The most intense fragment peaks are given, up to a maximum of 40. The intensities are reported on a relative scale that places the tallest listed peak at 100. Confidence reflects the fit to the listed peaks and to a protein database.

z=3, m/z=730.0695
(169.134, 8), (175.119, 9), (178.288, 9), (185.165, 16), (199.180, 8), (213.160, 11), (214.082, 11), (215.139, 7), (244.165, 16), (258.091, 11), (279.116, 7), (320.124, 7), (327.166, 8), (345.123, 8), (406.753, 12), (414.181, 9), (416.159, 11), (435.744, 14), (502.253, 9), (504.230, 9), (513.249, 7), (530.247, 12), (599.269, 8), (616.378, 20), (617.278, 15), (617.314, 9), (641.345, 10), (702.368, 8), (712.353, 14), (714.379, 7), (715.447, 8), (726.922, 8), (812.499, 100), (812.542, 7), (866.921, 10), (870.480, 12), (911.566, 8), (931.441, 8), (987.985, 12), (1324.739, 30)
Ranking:
  GSSLMFLKPGMQVPVSQLIR, 90%
Mods: none; Elemental formula: C98H166N26O26S2; Monoisotopic mass: 2187.1908 Da; Precursor mass error: -1.9 ppm; Matched intensity: 46%; Bonds covered: 7 of 19; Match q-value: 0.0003; From protein: D-alanyl-D-alanine carboxypeptidase DacA (dacA, P0AEB4); Species: Escherichia coli; Measured neutral mass: 2187.187 Da
Annotated peaks:
| m/z | ion |
|---|---|
| 175.119 | y1 +R |
| 616.378 | y5 |
| 715.447 | y6 +V |
| 812.499 | y7 +P |
| 406.753 | y7^2+ |
| 911.566 | y8 +V |
| 1324.739 | y12 |
| 726.922 | y13^2+ +K |
| 214.082 | b3-H2O |
| 327.166 | b4-H2O |
| 279.116 | int MF |
| 414.181 | int PGMQ |
| 513.249 | int PGMQV |

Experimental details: The sample was sourced from Escherichia coli. Conditions of this sample: run type: fraction series; strain: K12; material: affinity pull-down eluate from cell lysate; genotype: SPA-tagged yacL; treatment: anti-FLAG pull-down, bait YacL; extract: sulfo-SDA crosslinked tryptic peptides, peptide size exclusion fraction; fraction: SEC fraction 08. Digestion protease: trypsin. Instrument = Orbitrap Fusion Lumos.